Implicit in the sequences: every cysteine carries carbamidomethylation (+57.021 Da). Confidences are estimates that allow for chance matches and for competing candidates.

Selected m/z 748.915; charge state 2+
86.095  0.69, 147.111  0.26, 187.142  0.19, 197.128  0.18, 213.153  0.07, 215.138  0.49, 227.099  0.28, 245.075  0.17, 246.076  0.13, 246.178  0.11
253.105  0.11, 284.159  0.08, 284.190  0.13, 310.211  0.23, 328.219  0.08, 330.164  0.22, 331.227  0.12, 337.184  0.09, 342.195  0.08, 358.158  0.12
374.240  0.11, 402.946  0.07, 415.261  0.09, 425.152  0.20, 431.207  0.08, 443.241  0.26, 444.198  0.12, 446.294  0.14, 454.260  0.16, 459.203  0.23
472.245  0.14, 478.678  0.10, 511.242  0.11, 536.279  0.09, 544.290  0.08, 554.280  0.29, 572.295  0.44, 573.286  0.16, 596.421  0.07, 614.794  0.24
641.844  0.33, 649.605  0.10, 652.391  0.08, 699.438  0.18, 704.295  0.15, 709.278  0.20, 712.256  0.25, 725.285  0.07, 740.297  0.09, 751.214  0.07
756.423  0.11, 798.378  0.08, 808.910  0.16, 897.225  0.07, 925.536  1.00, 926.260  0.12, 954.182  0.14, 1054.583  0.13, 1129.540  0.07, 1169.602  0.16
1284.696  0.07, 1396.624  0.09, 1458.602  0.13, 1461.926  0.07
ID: LTLDEPEPGVTVVK [0.99]
Modifications: none | Chemical formula: C67H113N15O23 | Calculated mass: 1495.8134 Da | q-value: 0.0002 | Neutral mass: 1495.815 Da | Residues whose order the peaks leave open: L1-T2, P6-E7, P8-V10, T11-V12
Fragment matches:
mz,ion
925.536,y9
86.095,immonium L/I
215.138,b2
572.295,b5
641.844,y12^2+
554.280,b5-H2O
227.099,int. EP
443.241,b4
147.111,y1
459.203,int. TLDE
310.211,b3-H2O
330.164,int. TLD
187.142,a2
197.128,b2-H2O
699.438,y7
245.075,int. DE
1169.602,y11
454.260,y9-H2O^2+
446.294,y4
1054.583,y10
358.158,int. LDE
246.178,y2
328.219,b3
798.378,b7

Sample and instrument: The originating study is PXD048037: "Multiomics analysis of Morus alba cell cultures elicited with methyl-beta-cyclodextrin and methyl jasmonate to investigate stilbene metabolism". Organism of origin: Morus alba. Recorded for this sample: material: suspension culture cells; extract: total protein, phenol extraction, tryptic digest; time: 48 h. Proteolysis was carried out with trypsin. Which instrument and fragmentation? 6550 iFunnel Q-TOF LC/MS and CID.